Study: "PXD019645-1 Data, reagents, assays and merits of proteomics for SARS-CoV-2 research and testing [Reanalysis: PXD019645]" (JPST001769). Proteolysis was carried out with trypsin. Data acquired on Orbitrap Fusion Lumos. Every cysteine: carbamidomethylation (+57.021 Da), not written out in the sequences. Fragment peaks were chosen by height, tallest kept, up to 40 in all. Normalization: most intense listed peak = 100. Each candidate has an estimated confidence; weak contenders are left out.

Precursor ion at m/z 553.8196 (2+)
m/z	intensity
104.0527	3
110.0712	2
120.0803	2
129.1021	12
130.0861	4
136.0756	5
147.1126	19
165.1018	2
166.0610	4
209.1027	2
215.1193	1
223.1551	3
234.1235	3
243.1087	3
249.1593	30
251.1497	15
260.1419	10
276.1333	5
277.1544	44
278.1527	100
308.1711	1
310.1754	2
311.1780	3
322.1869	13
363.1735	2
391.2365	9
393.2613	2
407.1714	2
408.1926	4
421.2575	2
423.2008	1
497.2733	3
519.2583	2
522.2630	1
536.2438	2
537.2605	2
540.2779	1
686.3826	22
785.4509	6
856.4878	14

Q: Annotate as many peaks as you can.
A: y1 +K at 147.1126 | y7 at 686.3826 | y8 +V at 785.4509 | y9 +A at 856.4878 | y10++ +H at 497.2733 | b2 +LH at 251.1497 | b3 +A at 322.1869 | b4 +V at 421.2575 | y1-H2O at 129.1021 | y1-NH3 at 130.0861 | a2 at 223.1551 | a4 at 393.2613 | int. AGN at 243.1087 | int. HAV at 308.1711 | int. PAGNTV at 540.2779 | imm(H) at 110.0712

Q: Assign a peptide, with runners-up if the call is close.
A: LHAVPAGNTVK, probability 0.99